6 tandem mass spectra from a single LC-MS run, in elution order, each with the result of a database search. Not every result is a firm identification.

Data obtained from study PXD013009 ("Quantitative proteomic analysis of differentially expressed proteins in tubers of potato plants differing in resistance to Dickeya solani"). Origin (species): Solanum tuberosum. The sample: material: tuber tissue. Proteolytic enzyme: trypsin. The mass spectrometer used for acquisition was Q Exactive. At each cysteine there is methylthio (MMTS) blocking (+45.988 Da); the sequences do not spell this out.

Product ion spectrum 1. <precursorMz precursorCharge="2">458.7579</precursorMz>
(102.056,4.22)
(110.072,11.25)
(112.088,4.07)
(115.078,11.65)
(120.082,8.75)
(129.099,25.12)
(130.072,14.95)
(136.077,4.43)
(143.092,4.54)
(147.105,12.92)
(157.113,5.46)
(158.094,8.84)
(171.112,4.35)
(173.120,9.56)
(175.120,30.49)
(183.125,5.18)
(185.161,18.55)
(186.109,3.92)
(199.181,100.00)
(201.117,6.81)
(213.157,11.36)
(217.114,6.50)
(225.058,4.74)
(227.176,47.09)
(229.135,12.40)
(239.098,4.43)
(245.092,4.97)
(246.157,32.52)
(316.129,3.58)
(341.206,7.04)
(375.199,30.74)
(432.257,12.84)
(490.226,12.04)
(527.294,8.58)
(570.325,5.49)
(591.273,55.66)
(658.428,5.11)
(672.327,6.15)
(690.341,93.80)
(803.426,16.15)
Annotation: a2 at 199.18, y6 at 690.34, y5 at 591.27, b2 at 227.18, y2 at 246.16, y3 at 375.20, y1 at 175.12, y7 at 803.43, y4 at 490.23, y1-NH3 at 158.09, y6-H2O at 672.33, imm. E at 102.06, imm. R-NH3 at 112.09
Peptide matches:
1. LLVTDEAR (very high)
Modifications: none; Explained intensity: 65%

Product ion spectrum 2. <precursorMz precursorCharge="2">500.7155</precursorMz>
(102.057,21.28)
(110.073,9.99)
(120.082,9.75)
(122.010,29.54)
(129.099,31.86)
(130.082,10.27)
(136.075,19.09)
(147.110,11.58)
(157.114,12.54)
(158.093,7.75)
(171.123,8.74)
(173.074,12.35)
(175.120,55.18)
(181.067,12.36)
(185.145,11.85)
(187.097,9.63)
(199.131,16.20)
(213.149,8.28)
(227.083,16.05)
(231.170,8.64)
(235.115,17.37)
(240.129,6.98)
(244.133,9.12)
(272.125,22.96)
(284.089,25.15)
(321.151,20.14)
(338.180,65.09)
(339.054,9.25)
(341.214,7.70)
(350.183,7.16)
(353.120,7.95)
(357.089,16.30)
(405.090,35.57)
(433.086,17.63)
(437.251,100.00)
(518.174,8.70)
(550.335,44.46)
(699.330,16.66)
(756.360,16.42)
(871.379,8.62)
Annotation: y3 at 437.25, y2 at 338.18, y1 at 175.12, y4 at 550.34, b3-H2O at 284.09, a1 at 102.06, y2-NH3 at 321.15, imm. Y at 136.08, b4-H2O at 433.09, y5 at 699.33, y6 at 756.36, y7 at 871.38, y1-NH3 at 158.09
Peptide matches:
1. EDGCIVYR (very high)
Modifications: only the fixed ones; Explained intensity: 53%

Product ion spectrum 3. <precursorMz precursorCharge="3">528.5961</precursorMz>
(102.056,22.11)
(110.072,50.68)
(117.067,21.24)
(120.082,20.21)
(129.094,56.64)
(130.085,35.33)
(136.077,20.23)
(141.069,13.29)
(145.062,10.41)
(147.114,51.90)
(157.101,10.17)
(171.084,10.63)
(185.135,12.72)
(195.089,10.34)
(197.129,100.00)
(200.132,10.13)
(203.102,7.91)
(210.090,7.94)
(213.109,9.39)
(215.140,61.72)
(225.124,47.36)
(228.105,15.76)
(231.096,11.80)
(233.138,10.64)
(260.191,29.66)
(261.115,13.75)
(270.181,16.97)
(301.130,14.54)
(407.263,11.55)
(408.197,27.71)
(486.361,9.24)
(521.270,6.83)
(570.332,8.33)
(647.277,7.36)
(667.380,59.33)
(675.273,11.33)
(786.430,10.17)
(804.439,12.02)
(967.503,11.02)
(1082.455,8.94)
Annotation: a2 at 215.14, y5 at 667.38, y1 at 147.11, imm. H at 110.07, b2-H2O at 225.12, y1-NH3 at 130.09, a1 at 102.06, int. GS-CO at 117.07, imm. Y at 136.08, imm. F at 120.08, int. YH at 301.13, y6 at 804.44, int. TE at 231.10, y3 at 407.26, y7 at 967.50, int. GS at 145.06, y4 at 570.33, int. TE-CO at 203.10
Peptide matches:
1. ELGSTEYHPYFIK (very high)
Modifications: none; Explained intensity: 54%

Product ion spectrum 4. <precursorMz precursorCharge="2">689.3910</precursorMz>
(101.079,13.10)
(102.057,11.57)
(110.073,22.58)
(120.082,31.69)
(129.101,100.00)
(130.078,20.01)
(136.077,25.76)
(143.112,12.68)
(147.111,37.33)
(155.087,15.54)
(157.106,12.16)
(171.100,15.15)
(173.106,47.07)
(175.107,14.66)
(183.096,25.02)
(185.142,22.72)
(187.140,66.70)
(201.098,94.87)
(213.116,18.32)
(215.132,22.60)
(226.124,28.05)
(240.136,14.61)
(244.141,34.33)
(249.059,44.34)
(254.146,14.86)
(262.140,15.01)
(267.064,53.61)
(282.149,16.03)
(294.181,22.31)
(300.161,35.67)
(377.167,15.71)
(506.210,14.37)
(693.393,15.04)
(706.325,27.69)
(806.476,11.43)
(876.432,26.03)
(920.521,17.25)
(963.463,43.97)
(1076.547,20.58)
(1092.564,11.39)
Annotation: y1-H2O at 129.10, y1 at 147.11, imm. F at 120.08, y2 at 294.18, y8 at 920.52, y6 at 693.39, y7 at 806.48
Peptide matches:
1. TLDKNLATNLFK (high)
Modifications: none; Explained intensity: 21%

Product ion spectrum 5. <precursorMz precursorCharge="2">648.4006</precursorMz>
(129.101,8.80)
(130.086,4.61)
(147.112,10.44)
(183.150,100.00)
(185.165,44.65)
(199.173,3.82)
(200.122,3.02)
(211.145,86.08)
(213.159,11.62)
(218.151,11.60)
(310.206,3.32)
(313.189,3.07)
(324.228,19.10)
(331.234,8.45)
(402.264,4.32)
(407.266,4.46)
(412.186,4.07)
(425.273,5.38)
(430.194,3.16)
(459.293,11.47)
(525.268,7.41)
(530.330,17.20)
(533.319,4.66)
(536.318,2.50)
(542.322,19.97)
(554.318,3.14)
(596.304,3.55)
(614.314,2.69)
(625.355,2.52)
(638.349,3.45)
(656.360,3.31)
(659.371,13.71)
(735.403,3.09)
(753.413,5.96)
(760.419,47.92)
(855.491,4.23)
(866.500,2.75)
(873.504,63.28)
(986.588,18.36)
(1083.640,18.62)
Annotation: int. PL-CO at 183.15, int. PL at 211.15, y9 at 873.50, y8 at 760.42, a2 at 185.17, y11++ at 542.32, int. PLL at 324.23, y11 at 1083.64, y10 at 986.59, y6 at 530.33, y7 at 659.37, b2 at 213.16, y2 at 218.15, y5 at 459.29, y1 at 147.11, y1-H2O at 129.10, y3 at 331.23, int. PLLT at 425.27, y11-H2O++ at 533.32, y1-NH3 at 130.09, y9-H2O at 855.49, int. PLLTE at 554.32, int. AGAL at 313.19, int. PLLTEA at 625.36
Peptide matches:
1. LVPLLTEAGALAK (very high)
Modifications: none; Explained intensity: 90%

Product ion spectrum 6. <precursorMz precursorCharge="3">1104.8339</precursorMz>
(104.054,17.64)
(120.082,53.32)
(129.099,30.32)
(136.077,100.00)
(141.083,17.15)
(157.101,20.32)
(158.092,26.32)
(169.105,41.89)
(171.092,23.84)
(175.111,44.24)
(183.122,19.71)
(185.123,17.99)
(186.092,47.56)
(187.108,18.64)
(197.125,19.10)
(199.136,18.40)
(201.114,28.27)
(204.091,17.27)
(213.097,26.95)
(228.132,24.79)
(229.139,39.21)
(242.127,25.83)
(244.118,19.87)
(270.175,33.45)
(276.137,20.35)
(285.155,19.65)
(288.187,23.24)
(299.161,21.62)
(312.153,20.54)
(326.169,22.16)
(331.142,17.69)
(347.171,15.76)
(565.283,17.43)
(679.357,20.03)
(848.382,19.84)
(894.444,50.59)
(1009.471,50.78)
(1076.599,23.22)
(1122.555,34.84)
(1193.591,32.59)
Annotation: imm. Y at 136.08, imm. F at 120.08, y8 at 1009.47, y7 at 894.44, y9 at 1122.56, y10 at 1193.59, y1-NH3 at 158.09, y5 at 679.36, imm. M at 104.05, int. AFQ at 347.17
Peptide matches:
1. MTSAASSYMTDYYLSTAFQALDSQNNYLR (low)